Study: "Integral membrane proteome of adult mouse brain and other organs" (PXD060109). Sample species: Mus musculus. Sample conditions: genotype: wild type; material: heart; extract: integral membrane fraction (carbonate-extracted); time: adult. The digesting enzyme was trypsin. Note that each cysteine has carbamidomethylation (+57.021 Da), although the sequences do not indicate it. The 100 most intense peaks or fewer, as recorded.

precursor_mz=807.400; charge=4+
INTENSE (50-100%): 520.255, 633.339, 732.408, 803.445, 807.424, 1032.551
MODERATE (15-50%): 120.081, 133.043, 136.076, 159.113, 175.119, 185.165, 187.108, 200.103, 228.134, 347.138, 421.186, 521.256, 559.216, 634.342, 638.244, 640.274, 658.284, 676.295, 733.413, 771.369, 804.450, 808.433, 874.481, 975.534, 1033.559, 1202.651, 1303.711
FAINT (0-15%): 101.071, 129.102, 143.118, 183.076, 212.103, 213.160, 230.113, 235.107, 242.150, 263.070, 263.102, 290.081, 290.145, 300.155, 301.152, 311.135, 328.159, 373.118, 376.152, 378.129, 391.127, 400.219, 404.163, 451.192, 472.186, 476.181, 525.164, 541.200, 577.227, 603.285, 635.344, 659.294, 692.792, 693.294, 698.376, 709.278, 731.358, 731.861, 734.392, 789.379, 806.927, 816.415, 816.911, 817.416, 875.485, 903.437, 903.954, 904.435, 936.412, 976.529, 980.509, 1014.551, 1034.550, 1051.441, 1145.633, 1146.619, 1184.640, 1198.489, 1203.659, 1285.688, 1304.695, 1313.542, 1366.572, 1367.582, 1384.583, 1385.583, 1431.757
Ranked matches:
1. SVCETVLM(+15.99)DFDALVQAQTGLGTAAVIVMDR	very strong
Modifications: oxidation on M8 | Theoretical neutral mass: 3225.5720 Da | Bonds covered: 24 of 29 | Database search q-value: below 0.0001 | Protein: NADH dehydrogenase [ubiquinone] flavoprotein 1, mitochondrial (Ndufv1, Q91YT0) | Location: 330-359 | Protein's organism: Mus musculus | Order not fixed by the main ion series: S1-V2, F10-D11, L13-A16
Marked peaks:
175.12: y1
290.15: y2
421.19: y3
520.26: y4
633.34: y5
732.41: y6
803.45: y7
874.48: y8
975.53: y9
1032.55: y10
1145.63: y11
1202.65: y12
1303.71: y13
1431.76: y14
187.11: b2
347.14: b3
476.18: b4
577.23: b5
676.30: b6
789.38: b7
936.41: b8
1051.44: b9
1313.54: b11
1384.58: b12
404.16: y3-NH3
1014.55: y10-H2O
1184.64: y12-H2O
1285.69: y13-H2O
559.22: b5-H2O
658.28: b6-H2O
771.37: b7-H2O
1366.57: b12-H2O
159.11: a2
185.17: internal-VL-CO
200.10: internal-QA
212.10: internal-QT-H2O
213.16: internal-VL
228.13: internal-VQ
230.11: internal-QT
235.11: internal-DF-CO
242.15: internal-AAV
263.07: internal-M(+15.99)D
263.10: internal-DF
290.08: internal-CE
300.16: internal-DAL
301.15: internal-AQT
328.16: internal-QAQ
373.12: internal-CET-H2O
376.15: internal-LM(+15.99)D
378.13: internal-DFD
391.13: internal-CET
400.22: internal-QTGL
525.16: internal-M(+15.99)DFD
101.07: immonium Q
120.08: immonium F
133.04: immonium C(cam)
521.26: y4 13C
634.34: y5 13C
635.34: y5 13C2
659.29: b6-H2O 13C
733.41: y6 13C
804.45: y7 13C
875.49: y8 13C
976.53: y9 13C
1033.56: y10 13C
1203.66: y12 13C
1367.58: b12-H2O 13C
1385.58: b12 13C